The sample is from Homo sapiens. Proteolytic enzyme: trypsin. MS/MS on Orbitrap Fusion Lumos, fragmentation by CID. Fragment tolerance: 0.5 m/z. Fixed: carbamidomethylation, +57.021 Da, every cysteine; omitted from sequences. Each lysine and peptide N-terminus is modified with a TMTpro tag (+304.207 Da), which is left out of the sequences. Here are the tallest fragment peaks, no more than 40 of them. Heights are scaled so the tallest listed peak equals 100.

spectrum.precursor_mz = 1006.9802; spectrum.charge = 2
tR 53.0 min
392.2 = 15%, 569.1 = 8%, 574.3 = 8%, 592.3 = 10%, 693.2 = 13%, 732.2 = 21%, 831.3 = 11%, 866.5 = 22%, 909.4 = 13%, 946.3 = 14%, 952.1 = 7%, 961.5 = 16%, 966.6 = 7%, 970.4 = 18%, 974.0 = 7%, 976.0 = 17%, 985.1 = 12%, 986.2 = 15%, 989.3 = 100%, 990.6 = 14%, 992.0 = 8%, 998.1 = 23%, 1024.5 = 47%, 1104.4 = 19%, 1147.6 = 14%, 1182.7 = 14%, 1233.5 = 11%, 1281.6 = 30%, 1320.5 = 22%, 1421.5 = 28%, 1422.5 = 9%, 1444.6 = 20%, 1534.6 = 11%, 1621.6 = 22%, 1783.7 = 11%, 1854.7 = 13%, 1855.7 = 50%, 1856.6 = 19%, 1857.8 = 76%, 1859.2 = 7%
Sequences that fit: {"SSLTSEDSAVYYCAR": "confident"}
Modified residues: only the fixed ones
Calculated mass: 2011.9482 Da
Error: -1.1 ppm
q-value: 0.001
Matched peaks:
  392.2 b1+
  569.1 y4+
  574.3 b3-H2O+
  592.3 b3+
  693.2 b4+
  732.2 y5+
  831.3 y6+
  909.4 b6+
  989.3 y8+
  998.1 precursor-H2O++
  1024.5 b7+
  1104.4 y9+
  1182.7 b9+
  1233.5 y10+
  1281.6 b10+
  1320.5 y11+
  1421.5 y12+
  1422.5 y12+ iso1
  1444.6 b11+
  1534.6 y13+
  1621.6 y14+